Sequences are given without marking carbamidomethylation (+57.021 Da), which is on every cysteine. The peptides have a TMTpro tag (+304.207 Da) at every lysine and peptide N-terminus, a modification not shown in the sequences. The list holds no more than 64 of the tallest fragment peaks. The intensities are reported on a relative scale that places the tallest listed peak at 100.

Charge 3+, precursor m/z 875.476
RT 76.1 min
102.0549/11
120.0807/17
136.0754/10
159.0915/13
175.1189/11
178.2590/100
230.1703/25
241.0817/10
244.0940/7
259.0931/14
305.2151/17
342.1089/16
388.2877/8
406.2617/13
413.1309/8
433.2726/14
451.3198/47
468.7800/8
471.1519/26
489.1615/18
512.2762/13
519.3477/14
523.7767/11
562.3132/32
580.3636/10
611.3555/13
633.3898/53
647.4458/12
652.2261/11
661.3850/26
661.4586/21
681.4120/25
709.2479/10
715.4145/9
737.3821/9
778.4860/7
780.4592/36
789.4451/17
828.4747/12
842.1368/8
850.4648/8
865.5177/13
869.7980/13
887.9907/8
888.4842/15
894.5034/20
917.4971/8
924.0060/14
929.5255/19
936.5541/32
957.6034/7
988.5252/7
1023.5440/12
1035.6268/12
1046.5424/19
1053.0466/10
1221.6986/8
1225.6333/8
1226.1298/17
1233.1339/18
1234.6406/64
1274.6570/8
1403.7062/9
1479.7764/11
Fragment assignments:
175.12	y1
778.49	y4
865.52	y5
936.55	y6
468.78	y6++
1035.63	y7
1221.70	y8
611.36	y8++
1479.78	y10
433.27	b1
562.31	b2
661.39	b3
789.45	b4
917.50	b5
1046.54	b6
1274.66	b8
1403.71	b9
1225.63	b16++
1023.54	y15-NH3++
633.39	a3
869.80	parent-NH3+++
102.05	immonium E
159.09	immonium W
305.22	tag ion
1226.13	b16++ 13C
Leading candidate: QEVQQEVEEWVASGNKR (fairly confident, 90%)
Elemental formula: C101[13C]14H184N28[15N]4O37
Monoisotopic mass: 2623.3851 Da
Share of listed intensity explained: 36%
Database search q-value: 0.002
Order not shown by the fragments: G14-K16

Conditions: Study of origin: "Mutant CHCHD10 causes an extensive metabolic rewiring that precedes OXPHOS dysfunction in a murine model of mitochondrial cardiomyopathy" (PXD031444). The sample material stems from Mus musculus. Sample details: material: heart. Protease: trypsin. The spectra come from Orbitrap Fusion Lumos, and fragmentation was by HCD.